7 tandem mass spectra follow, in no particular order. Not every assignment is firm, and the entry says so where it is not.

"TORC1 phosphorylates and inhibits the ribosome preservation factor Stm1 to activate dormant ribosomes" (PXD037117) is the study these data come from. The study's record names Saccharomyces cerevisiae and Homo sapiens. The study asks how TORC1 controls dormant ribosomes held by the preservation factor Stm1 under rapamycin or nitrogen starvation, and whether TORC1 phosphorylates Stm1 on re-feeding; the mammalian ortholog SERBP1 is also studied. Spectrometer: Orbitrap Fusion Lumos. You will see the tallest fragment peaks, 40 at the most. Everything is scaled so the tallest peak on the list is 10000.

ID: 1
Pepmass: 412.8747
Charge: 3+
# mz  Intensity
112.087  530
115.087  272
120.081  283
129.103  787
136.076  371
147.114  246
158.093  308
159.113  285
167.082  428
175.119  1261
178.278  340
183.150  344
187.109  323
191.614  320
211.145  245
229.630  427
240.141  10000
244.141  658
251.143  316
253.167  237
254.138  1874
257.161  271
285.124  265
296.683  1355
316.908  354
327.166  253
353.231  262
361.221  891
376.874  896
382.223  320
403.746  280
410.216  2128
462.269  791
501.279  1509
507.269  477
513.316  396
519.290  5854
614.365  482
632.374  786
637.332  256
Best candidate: RSPS(ph)PLGTSVR
Estimated confidence: probable, 95%
Precursor error: -0.1 ppm; Backbone bonds with an ion: 6 of 10; Residues whose order the peaks leave open: R1-S2, P3-P5, S9-V10
Peak labels:
m/z 175.119: y1
m/z 361.221: y3
m/z 462.269: y4
m/z 519.290: y5
m/z 632.374: y6
m/z 244.141: b2
m/z 158.093: y1-17
m/z 257.161: y2-17
m/z 501.279: y5-18
m/z 251.143: y5-18(2+)
m/z 614.365: y6-18
m/z 410.216: b4-98
m/z 507.269: b5-98
m/z 254.138: b5-98(2+)
m/z 159.113: internal SV-28
m/z 183.150: internal PL-28
m/z 187.109: internal SV
m/z 211.145: internal PL
m/z 112.087: R-17 immonium

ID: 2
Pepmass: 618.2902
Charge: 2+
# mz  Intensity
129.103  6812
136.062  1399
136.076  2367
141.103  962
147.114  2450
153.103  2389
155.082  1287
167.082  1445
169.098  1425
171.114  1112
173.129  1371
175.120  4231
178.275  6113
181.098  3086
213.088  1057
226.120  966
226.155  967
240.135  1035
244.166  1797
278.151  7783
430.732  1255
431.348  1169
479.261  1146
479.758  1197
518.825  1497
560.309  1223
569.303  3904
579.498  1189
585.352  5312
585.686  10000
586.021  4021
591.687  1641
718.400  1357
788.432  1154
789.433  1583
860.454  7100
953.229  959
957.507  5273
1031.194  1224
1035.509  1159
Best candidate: none found

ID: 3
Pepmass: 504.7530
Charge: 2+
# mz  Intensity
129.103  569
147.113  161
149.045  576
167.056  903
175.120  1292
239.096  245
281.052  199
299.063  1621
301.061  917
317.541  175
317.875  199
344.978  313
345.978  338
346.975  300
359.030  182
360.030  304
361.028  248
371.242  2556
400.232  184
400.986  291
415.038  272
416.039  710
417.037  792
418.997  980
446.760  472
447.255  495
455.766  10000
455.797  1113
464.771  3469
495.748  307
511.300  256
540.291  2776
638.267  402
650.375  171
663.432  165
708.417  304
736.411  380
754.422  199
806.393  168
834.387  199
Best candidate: unidentified

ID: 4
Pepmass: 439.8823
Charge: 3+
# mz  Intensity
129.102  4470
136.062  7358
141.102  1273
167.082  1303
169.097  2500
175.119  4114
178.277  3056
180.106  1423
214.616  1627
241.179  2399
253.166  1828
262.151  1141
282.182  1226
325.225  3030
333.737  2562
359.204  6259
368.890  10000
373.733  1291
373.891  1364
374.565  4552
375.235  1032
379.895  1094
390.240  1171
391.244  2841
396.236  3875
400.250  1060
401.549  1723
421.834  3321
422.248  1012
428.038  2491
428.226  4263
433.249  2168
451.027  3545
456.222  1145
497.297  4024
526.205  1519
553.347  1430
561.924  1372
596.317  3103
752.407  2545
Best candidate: unidentified

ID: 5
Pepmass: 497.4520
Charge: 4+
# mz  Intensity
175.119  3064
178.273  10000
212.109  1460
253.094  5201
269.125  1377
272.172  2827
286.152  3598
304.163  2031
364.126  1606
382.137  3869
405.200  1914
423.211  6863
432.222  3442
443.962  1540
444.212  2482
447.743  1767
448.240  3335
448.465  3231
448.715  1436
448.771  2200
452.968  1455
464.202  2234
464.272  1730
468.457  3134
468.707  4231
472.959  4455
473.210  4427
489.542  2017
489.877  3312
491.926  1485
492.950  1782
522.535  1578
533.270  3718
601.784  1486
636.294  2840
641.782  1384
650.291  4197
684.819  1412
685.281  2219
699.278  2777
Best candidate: ERHPS(ph)WRS(ph)EETQER
Estimated confidence: probable, 95%
Precursor error: +0.3 ppm; Backbone bonds with an ion: 6 of 13; Residues whose order the peaks leave open: E1-R2, P4-E10
Peak labels:
m/z 175.119: y1
m/z 304.163: y2
m/z 432.222: y3
m/z 533.270: y4
m/z 286.152: b2
m/z 423.211: b3
m/z 212.109: b3(2+)
m/z 601.784: y9-98(2+)
m/z 685.281: y10-98(2+)
m/z 269.125: b2-17
m/z 405.200: b3-18
m/z 472.959: p-98(4+)
m/z 492.950: p-18(4+)
m/z 473.210: p-98(4+) M+1

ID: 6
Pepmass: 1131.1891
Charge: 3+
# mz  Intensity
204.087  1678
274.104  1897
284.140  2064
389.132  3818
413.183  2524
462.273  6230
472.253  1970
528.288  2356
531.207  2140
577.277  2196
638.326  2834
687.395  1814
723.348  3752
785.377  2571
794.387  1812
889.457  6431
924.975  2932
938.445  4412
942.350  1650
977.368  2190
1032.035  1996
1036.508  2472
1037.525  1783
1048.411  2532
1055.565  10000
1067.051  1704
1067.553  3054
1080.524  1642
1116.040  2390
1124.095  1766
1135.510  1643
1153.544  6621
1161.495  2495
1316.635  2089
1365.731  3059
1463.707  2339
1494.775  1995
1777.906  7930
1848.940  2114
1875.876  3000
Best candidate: no confident match

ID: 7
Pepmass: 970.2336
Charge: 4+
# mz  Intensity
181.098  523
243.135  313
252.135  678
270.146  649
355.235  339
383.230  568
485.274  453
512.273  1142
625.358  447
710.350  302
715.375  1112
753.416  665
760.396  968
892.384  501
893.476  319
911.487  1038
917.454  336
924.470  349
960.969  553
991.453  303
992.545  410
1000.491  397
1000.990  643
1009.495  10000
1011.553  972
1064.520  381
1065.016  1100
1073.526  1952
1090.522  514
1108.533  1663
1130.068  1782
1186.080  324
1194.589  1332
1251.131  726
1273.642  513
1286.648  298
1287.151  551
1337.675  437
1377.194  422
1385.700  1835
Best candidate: no peptide assigned